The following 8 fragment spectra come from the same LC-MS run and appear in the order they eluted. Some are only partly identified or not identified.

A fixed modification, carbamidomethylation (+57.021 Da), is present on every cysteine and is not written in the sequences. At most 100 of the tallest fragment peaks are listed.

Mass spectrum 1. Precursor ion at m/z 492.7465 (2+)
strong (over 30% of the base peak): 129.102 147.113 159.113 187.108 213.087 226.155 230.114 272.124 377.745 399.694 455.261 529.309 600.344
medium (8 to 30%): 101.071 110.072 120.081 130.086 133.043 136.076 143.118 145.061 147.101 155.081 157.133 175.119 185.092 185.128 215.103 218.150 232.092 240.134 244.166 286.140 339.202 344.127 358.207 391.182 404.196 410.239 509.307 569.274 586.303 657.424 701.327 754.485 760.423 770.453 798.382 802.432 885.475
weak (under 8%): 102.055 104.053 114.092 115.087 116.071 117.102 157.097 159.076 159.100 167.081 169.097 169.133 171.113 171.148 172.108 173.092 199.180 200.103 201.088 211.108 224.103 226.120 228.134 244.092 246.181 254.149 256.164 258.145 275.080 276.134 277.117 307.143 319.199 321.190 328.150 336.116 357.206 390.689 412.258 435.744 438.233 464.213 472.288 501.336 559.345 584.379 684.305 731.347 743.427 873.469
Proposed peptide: SVPDMPKPN
Conf.: 0.99
What each peak is:
ion	m/z
a2+	159.113
y2+	230.114
y2-NH3+	213.087
y4+	455.261
y7++	399.694
b2+	187.108
y5+	586.303
y6+	701.327
y7+	798.382
y5-NH3+	569.274
y7-NH3++	391.182
PDM internal	344.127
y3+	358.207
y6-NH3+	684.305
y7-H2O++	390.689
y4-NH3+	438.233
y4++	228.134
a3+	256.164
b2-H2O+	169.097
imm. M	104.053

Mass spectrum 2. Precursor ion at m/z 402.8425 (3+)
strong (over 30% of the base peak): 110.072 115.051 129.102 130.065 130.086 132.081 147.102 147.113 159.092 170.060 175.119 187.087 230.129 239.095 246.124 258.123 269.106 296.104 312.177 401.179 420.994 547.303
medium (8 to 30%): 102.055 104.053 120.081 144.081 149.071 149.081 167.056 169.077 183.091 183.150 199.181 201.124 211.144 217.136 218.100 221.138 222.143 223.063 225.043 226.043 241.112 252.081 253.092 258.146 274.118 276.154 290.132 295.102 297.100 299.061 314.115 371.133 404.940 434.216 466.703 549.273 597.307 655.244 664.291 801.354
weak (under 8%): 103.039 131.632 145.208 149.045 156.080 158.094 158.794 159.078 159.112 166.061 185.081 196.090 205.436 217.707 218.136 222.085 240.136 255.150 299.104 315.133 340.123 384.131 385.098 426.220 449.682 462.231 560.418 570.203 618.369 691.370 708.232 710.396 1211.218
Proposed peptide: SWMHDSWEK picked at isotope +1
Conf.: 0.99
What each peak is:
ion	m/z
imm. W	159.092
a2+	246.124
imm. H	110.072
y6++	401.179
y1-H2O+	129.102
y1+	147.113
y1-NH3+	130.086
y5+	664.291
y6+	801.354
b2+	274.118
imm. M	104.053
y4+	549.273
y2-H2O+	258.146
imm. E	102.055
y2+	276.154
y7++	466.703
y3+	462.231
MHD internal	384.131
HDS internal	340.123

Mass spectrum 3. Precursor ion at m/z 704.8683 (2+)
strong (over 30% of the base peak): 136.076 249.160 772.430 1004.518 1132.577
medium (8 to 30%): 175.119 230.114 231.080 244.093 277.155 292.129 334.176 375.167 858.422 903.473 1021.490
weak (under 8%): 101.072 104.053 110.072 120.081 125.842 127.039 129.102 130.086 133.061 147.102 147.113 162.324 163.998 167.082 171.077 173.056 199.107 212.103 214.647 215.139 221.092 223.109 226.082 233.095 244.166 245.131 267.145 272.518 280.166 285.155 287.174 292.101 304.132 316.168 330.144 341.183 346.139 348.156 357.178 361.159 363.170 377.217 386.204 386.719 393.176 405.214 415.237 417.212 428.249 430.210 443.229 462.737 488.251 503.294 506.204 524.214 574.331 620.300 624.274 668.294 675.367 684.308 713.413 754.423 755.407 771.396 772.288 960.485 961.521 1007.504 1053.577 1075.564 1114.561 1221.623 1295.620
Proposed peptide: IYGATMPTAGTGIR
Conf.: 0.99
What each peak is:
ion	m/z
y8+	772.430
imm. Y	136.076
a2+	249.160
y12+	1132.577
y10+	1004.518
b3+	334.176
y9+	903.473
b2+	277.155
y1+	175.119
GAT internal	230.114
YGA internal	292.129
YG internal	221.092
GAT-H2O internal	212.103
y11+	1075.564
y12-H2O+	1114.561
y5+	503.294
y8-NH3+	755.407
a4+	377.217
imm. M	104.053
YGAT internal	393.176
y6+	574.331
y9-H2O++	443.229
y8++	386.719
y8-H2O+	754.423
TM internal	233.095
b5-H2O+	488.251
PT internal	199.107
b3-H2O+	316.168
ATM internal	304.132
b4+	405.214

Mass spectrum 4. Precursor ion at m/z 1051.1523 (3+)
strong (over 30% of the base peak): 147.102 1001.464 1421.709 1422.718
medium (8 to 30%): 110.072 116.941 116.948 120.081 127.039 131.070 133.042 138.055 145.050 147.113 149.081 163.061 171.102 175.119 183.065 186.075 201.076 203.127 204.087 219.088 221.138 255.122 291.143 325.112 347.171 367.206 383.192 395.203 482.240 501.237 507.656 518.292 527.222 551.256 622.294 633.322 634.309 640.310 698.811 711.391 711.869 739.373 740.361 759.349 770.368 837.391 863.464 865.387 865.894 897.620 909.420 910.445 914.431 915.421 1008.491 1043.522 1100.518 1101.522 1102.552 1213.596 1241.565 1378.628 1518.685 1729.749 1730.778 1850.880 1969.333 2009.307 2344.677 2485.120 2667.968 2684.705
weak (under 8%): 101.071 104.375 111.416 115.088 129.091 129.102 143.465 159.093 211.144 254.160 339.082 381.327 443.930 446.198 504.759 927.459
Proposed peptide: LSGHSSAVTSVCFSPDGCSLVSGSHDETLR picked at isotope +2
Conf.: 0.99
What each peak is:
ion	m/z
y9+	1001.464
y10+ iso1	1101.522
imm. H	110.072
b8+	739.373
y1+	175.119
y16++ iso1	865.894
y10+	1100.518
imm. F	120.081
y4+	518.292
b11-H2O+	1008.491
y8+	914.431
y16+	1729.749
b7+	640.310
y6+	770.368
b5+	482.240
y29++	1518.685
b4+	395.203
y5+	633.322
b7-H2O+	622.294
imm. C(cam)	133.042
b6-H2O+	551.256
y11+	1213.596
a4+	367.206
b15++	759.349
y16++	865.387
y9++	501.237
b10+	927.459
b11-H2O++	504.759

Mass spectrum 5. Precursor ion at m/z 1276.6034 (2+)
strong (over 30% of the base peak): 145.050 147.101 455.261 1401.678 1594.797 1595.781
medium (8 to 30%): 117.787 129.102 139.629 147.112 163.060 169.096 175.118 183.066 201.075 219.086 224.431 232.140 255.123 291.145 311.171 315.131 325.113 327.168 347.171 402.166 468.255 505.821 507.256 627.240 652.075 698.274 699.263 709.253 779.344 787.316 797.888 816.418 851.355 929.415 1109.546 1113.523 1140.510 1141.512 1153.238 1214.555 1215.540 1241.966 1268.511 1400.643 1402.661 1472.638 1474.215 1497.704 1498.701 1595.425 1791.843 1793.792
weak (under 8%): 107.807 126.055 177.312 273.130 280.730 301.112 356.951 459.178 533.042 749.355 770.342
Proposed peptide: VADGATNDAAAPPPPAMGMPTYPPNK picked at isotope +1
Conf.: 0.55
Other candidates: none of these, 0.45
What each peak is:
ion	m/z
y4+	455.261
y15+	1594.797
y13+	1400.643
y14+ iso1	1498.701
y7+	816.418
y15++	797.888
y1+	147.112
y14+	1497.704
y1-H2O+	129.102
y14++	749.355

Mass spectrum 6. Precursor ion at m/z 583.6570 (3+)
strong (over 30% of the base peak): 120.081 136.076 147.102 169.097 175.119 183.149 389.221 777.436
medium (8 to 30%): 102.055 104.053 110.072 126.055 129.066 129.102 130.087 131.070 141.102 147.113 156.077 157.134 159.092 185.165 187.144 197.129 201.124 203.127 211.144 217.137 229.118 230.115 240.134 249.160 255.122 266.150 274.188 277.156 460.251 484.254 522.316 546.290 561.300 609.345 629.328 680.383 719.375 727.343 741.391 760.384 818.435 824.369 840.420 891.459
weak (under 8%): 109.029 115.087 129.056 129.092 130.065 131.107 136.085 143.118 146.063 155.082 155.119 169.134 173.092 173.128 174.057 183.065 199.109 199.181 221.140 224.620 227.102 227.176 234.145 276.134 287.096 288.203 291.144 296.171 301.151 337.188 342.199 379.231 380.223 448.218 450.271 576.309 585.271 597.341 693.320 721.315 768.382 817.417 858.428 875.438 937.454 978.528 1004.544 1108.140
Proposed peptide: LPPAAFSSSLPASPHLR picked at isotope +1
Conf.: 0.99
What each peak is:
ion	m/z
y7+	777.436
imm. F	120.081
y1+	175.119
y7++	389.221
a2+	183.149
y4+	522.316
y5+	609.345
imm. H	110.072
b2+	211.144
y6+	680.383
PAA internal	240.134
b9-H2O+	840.420
PPAAF internal	484.254
PPA internal	266.150
PPAA internal	337.188
y11++	576.309
b5+	450.271
y5-H2O++	296.171
b6+	597.341
y2+	288.203
b4+	379.231
b9+	858.428

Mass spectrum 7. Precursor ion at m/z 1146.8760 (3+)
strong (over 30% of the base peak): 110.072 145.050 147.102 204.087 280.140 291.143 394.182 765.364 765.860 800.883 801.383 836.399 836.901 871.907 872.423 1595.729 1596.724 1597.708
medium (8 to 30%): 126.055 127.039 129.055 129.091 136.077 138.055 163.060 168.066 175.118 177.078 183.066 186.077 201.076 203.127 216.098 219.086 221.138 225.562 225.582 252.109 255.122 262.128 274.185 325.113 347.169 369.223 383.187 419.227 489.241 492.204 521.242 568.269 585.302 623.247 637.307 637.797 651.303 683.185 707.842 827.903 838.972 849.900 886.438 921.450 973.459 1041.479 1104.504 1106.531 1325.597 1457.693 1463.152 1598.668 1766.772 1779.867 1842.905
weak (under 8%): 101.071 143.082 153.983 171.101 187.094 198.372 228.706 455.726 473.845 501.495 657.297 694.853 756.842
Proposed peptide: AAHNPEAVHNPYIDAAAVPSSGYMSPEYQPPR picked at isotope +2
Conf.: 0.99
What each peak is:
ion	m/z
y14+ iso1	1596.724
y14+	1595.729
b16++ iso1	836.901
b15++ iso1	801.383
b14++ iso1	765.860
b14++	765.364
b16++	836.399
b17++	871.907
b15++	800.883
b4+	394.182
b3+	280.140
imm. H	110.072
y7+	886.438
y3+	369.223
y8+	973.459
b10+	1041.479
y1+	175.118
b18++	921.450
b13++	707.842
b12++	651.303
b10++	521.242
y9+	1104.504
imm. Y	136.077
PSSGYM internal	623.247
b3-H2O+	262.128
PSSGY internal	492.204
b2+	143.082
b14-NH3++	756.842
imm. Q	101.071

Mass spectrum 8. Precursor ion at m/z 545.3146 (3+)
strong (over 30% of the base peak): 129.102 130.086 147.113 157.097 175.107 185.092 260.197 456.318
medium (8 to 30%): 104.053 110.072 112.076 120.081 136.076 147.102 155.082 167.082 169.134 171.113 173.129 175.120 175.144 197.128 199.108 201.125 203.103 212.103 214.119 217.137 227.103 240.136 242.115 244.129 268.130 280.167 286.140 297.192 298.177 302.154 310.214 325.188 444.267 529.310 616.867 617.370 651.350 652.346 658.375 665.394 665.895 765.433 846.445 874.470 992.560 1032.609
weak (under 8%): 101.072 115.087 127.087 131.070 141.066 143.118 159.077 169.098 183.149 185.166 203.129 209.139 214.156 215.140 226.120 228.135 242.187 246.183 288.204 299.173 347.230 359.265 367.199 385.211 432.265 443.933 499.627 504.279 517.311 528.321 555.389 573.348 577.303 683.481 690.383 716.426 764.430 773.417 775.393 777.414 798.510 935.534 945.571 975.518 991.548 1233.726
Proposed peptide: TTTPSLSFDKVPVLK picked at isotope +1
Conf.: 0.99
What each peak is:
ion	m/z
y1-NH3+	130.086
b2-H2O+	185.092
y4+	456.318
y1-H2O+	129.102
a2+	175.107
y1+	147.113
y2+	260.197
imm. F	120.081
b2+	203.103
y12++ iso1	665.895
b3-H2O+	286.140
y12++	665.394
y9+	1032.609
PVL internal	310.214
y11++ iso1	617.370
PSL-H2O internal	280.167
y11++	616.867
y12+++ iso1	444.267
PSL internal	298.177
y5+	555.389
y6+	683.481
y10++	573.348
y12+++	443.933
y8+	945.571
y2-H2O+	242.187
y3+	359.265
y7+	798.510
PSLS internal	385.211

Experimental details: Species: Chlamydomonas reinhardtii. Digestion of the proteins employed trypsin. Mass spectrometer: Q Exactive HF. Fragmentation method: HCD.